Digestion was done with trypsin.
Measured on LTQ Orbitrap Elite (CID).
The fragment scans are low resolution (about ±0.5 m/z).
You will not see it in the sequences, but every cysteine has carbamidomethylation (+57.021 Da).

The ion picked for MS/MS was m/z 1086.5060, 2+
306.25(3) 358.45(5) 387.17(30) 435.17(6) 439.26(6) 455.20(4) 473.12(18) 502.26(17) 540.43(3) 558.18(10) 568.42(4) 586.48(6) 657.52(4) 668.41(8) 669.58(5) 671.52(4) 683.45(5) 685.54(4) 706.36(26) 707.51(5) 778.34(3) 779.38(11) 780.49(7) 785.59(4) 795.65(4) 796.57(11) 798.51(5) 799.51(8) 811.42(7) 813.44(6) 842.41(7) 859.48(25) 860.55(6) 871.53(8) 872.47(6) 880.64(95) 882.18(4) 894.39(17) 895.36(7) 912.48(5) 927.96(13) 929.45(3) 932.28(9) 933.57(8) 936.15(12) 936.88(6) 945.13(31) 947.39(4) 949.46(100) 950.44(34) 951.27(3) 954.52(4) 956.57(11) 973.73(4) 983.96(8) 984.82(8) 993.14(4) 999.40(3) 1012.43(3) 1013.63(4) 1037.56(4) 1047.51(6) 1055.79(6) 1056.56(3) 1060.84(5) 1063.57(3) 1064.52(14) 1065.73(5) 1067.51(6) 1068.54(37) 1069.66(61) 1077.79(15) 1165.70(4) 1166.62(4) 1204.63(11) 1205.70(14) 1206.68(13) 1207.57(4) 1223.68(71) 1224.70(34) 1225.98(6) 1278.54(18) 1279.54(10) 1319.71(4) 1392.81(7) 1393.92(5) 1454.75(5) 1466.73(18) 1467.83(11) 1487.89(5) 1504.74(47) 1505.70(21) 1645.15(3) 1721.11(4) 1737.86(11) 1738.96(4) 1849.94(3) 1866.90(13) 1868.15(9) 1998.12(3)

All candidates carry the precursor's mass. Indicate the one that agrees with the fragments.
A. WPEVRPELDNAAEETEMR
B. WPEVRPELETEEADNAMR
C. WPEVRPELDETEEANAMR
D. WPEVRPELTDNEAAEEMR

D, sequence WPEVRPELTDNEAAEEMR. Counting the matched b and y ions gives 16 for A, 15 for B, 13 for C and 21 for D.

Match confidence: secure, 99%
Peak assignments:
m/z 306.25: y2
m/z 435.17: y3
m/z 668.41: b5
m/z 706.36: y6
m/z 707.51: y6 13C
m/z 880.64: y15++
m/z 894.39: b7
m/z 895.36: b7 13C
m/z 936.15: y16-H2O++
m/z 945.13: y16++
m/z 949.46: y8
m/z 950.44: y8 13C
m/z 1047.51: y9-NH3
m/z 1064.52: y9
m/z 1077.79: prec-H2O++
m/z 1205.70: b10-H2O
m/z 1206.68: b10-H2O 13C
m/z 1223.68: b10
m/z 1224.70: b10 13C
m/z 1278.54: y11
m/z 1279.54: y11 13C
m/z 1319.71: b11-H2O
m/z 1466.73: b12
m/z 1467.83: b12 13C
m/z 1504.74: y13
m/z 1505.70: y13 13C
m/z 1737.86: b15
m/z 1738.96: b15 13C
m/z 1849.94: b16-NH3
m/z 1866.90: b16